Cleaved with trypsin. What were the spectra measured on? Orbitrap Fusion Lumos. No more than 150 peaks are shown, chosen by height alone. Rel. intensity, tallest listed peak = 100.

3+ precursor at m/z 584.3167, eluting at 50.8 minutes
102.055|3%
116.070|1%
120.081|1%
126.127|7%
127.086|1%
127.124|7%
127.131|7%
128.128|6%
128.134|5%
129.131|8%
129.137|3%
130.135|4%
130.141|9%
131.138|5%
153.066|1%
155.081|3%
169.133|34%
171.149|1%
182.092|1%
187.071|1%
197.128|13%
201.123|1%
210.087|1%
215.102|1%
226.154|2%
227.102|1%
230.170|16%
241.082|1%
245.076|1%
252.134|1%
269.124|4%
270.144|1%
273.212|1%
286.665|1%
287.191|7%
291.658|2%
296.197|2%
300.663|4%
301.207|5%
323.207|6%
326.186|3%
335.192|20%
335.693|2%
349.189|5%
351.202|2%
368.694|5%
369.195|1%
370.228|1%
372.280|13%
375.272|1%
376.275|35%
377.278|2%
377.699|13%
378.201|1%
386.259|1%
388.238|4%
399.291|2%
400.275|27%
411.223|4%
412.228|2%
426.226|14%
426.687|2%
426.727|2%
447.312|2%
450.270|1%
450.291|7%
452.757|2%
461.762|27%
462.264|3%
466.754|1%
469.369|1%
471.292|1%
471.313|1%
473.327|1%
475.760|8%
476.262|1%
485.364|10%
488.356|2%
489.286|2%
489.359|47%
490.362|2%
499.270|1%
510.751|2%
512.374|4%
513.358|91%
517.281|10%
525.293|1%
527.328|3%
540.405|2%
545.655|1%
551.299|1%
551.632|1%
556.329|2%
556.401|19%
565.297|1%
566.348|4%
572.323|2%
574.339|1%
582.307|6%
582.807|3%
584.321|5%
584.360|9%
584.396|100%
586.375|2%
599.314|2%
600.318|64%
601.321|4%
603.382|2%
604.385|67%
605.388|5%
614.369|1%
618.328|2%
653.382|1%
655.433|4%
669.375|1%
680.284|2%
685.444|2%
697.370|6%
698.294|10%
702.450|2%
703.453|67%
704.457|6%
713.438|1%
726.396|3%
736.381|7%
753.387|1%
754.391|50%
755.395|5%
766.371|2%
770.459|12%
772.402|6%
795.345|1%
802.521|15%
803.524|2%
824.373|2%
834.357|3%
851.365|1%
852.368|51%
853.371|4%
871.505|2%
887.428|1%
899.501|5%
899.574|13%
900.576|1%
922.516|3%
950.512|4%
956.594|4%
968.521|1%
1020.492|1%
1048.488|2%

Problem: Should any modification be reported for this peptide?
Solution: Yes. Present: a TMT 6/10/11-plex tag on the N-terminus, phosphorylation on T4 and a TMT 6/10/11-plex tag on K12.

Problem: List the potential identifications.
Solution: [TMT6plex]-ASET[Phospho]PGPVVDLK[TMT6plex] - 99%

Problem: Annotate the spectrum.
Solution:
102.055: imm(E)
126.127: tag reporter
127.086: internal PG-CO
127.124: tag reporter
127.131: tag reporter
128.128: tag reporter
128.134: tag reporter
129.131: tag reporter
129.137: tag reporter
130.135: tag reporter
130.141: tag reporter
131.138: tag reporter
155.081: internal PG
169.133: internal PV-CO
197.128: internal PV
215.102: internal VD
230.170: tag ion
252.134: internal PGP
273.212: a1
296.197: internal PVV
301.207: b1
351.202: internal PGPV
370.228: b2-H2O
376.275: y1
377.278: y1 isotope
388.238: b2
411.223: internal PVVD
412.228: y9+++
450.270: internal PGPVV
450.291: y6++
489.286: a3
489.359: y2
490.362: y2 isotope
499.270: b3-H2O
517.281: b3
527.328: y8++
565.297: internal PGPVVD
586.375: y3-H2O
600.318: b4-H3PO4
601.321: b4-H3PO4 isotope
604.385: y3
605.388: y3 isotope
680.284: b4-H2O
685.444: y4-H2O
697.370: b5-H3PO4
698.294: b4
703.453: y4
704.457: y4 isotope
754.391: b6-H3PO4
755.395: b6-H3PO4 isotope
795.345: b5
802.521: y5
803.524: y5 isotope
824.373: a6
834.357: b6-H2O
852.368: b6
853.371: b6 isotope
899.574: y6
900.576: y6 isotope
950.512: b8-H3PO4
956.594: y7
1020.492: a8
1048.488: b8